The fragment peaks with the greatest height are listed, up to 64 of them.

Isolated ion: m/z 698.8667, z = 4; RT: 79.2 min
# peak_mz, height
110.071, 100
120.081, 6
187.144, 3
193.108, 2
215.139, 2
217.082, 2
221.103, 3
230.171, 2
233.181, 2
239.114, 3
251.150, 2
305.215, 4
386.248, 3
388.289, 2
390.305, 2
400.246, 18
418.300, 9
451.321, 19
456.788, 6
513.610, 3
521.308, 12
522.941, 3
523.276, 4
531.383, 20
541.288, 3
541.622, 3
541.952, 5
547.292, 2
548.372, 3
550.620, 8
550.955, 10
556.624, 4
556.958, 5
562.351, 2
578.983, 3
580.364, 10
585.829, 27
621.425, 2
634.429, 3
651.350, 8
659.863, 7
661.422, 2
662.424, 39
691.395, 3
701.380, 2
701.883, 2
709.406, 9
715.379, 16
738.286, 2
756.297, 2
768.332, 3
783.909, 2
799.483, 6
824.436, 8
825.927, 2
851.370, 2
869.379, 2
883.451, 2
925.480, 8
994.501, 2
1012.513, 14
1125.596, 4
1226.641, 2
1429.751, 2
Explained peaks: H immonium = 110.071, internal TI-CO = 187.144, internal TI = 215.139, internal TD = 217.082, internal HT-H2O = 221.103, internal HT = 239.114, internal HL = 251.150, cleaved tag = 305.215, a1+ = 390.305, b4++ = 400.246, b1+ = 418.300, y1+ = 451.321, b5++ = 456.788, b6++ = 521.308, b10+++ = 522.941, b10+++ M+1 = 523.276, b2+ = 531.383, b11+++ = 556.624, b11+++ M+1 = 556.958, y2-H2O+ = 562.351, y2+ = 580.364, b7++ = 585.829, a3+ = 634.429, b8++ = 651.350, b3+ = 662.424, y3-H2O+ = 691.395, y3+ = 709.406, b9++ = 715.379, b10++ = 783.909, b4+ = 799.483, y4+ = 824.436, b11-NH3++ = 825.927, y5+ = 925.480, y6-H2O+ = 994.501, y6+ = 1012.513, y7+ = 1125.596, y8+ = 1226.641, b9+ = 1429.751
Candidate: [+304.2071]-LLMHLEEMQHTISTDEEK[+304.2071] [99%]
Formula: C108[13C]14H200N26[15N]4O39S2
Error: -0.2 ppm
Explained intensity: 82%
Backbone bonds with an ion: 17 of 17
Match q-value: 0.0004
Organism: Homo sapiens
Measured neutral mass: 2791.438 Da

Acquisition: Organism(s): Homo sapiens. Recorded for this sample: material: cells. The digest was prepared with trypsin. Note that fragmentation was by HCD.